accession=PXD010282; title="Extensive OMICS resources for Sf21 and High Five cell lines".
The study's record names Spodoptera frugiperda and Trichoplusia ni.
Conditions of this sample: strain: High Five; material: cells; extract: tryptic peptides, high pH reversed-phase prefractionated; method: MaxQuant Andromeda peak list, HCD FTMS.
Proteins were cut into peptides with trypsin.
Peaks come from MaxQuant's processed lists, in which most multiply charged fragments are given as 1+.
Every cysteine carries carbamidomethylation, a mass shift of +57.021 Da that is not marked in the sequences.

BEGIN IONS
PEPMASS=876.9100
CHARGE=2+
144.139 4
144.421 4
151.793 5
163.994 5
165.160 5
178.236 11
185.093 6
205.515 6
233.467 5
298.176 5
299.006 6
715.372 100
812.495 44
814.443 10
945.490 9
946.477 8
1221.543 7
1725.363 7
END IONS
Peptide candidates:
#1 LTTTDM(ox)EMVPLENSR: 0.80
#2 LTTTDMEM(ox)VPLENSR: 0.10
Protein: Leucine-rich PPR motif-containing protein, mitochondrial (LOC113497831, A0A7E5VYJ3)
Position in protein: 630-644
Organism: Trichoplusia ni
Precursor neutral mass: 1751.805 Da
Assigned peaks for the first candidate:
b3-H2O	298.176
y6	715.372
y7	814.443
y8	945.490
y10	1221.543